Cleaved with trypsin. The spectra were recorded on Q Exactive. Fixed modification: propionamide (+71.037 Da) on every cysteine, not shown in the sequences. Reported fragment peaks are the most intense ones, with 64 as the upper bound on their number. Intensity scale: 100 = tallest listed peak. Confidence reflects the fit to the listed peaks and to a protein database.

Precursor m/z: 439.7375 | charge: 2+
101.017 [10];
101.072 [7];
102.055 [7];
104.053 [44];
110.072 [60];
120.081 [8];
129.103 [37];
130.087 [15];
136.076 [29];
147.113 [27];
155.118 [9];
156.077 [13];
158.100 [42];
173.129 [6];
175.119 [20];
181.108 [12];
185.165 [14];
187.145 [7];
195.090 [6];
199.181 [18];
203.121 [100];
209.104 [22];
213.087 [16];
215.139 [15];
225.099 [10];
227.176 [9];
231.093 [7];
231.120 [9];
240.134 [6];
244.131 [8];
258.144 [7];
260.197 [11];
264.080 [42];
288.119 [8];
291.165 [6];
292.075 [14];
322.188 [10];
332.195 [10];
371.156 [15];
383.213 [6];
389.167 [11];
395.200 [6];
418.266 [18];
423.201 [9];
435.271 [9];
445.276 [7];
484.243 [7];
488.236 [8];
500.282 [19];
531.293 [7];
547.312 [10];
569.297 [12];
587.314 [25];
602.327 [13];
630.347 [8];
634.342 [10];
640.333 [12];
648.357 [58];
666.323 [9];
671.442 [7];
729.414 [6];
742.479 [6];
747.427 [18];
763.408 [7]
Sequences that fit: {"MVTEGTIK": "99%"}
Modifications: none
Mass error: +2.9 ppm
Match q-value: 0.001
Peptide ends: one end was not made by the enzyme
Stretches of unproven order: G5-T6
Peak assignments:
101.017 [10] = ?;
101.072 [7] = ?;
102.055 [7] = imm(E);
104.053 [44] = imm(M);
110.072 [60] = ?;
120.081 [8] = ?;
129.103 [37] = y1-H2O;
130.087 [15] = y1-NH3;
136.076 [29] = ?;
147.113 [27] = y1;
155.118 [9] = ?;
156.077 [13] = ?;
158.100 [42] = ?;
173.129 [6] = ?;
175.119 [20] = ?;
181.108 [12] = ?;
185.165 [14] = ?;
187.145 [7] = ?;
195.090 [6] = ?;
199.181 [18] = ?;
203.121 [100] = a2;
209.104 [22] = ?;
213.087 [16] = ?;
215.139 [15] = ?;
225.099 [10] = ?;
227.176 [9] = ?;
231.093 [7] = ?;
231.120 [9] = b2;
240.134 [6] = ?;
244.131 [8] = ?;
258.144 [7] = ?;
260.197 [11] = y2;
264.080 [42] = ?;
288.119 [8] = internal TEG;
291.165 [6] = ?;
292.075 [14] = ?;
322.188 [10] = ?;
332.195 [10] = ?;
371.156 [15] = ?;
383.213 [6] = ?;
389.167 [11] = internal TEGT;
395.200 [6] = ?;
418.266 [18] = y4;
423.201 [9] = ?;
435.271 [9] = ?;
445.276 [7] = ?;
484.243 [7] = ?;
488.236 [8] = ?;
500.282 [19] = ?;
531.293 [7] = ?;
547.312 [10] = y5;
569.297 [12] = ?;
587.314 [25] = ?;
602.327 [13] = ?;
630.347 [8] = y6-H2O;
634.342 [10] = ?;
640.333 [12] = ?;
648.357 [58] = y6;
666.323 [9] = ?;
671.442 [7] = ?;
729.414 [6] = y7-H2O;
742.479 [6] = ?;
747.427 [18] = y7;
763.408 [7] = ?